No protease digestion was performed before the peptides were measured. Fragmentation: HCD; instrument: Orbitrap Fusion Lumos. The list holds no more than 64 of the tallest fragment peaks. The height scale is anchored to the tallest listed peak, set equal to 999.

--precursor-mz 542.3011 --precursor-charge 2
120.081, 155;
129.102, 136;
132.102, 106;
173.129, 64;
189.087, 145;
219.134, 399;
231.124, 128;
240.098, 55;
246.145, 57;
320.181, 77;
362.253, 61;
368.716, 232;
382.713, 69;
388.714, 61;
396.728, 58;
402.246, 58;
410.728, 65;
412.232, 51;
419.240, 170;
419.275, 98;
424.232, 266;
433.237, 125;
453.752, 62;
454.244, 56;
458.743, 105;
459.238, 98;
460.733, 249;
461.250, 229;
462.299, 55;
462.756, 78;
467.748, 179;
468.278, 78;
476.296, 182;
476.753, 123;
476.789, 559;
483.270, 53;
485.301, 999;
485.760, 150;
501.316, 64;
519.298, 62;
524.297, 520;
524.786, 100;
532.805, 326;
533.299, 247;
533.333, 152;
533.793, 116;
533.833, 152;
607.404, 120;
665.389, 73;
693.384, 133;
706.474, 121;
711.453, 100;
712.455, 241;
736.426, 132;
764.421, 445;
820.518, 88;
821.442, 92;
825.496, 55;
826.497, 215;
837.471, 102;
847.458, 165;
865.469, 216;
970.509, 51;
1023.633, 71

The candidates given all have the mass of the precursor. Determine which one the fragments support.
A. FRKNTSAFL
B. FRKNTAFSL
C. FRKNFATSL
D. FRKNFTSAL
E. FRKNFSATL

It is C, FRKNFATSL.

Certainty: 99%
Marked peaks:
- 764.421: b6
- 219.134: y2
- 424.232: b7-H2O²⁺
- 533.299: p-H2O²⁺
- 461.250: int. KNFA
- 865.469: b7
- 467.748: b8-H2O²⁺
- 847.458: b7-H2O
- 120.081: immonium F
- 693.384: b5
- 736.426: a6
- 433.237: b7²⁺
- 476.753: b8²⁺
- 533.793: p-NH3²⁺
- 132.102: y1
- 837.471: a7
- 320.181: y3
- 665.389: a5
- 382.713: b6²⁺
Apparently also in the isolation window: QQNPLVQRV, 2+, precursor 541.31. Ions: y3 402.246, y4 501.316, y6 711.453, y7 825.496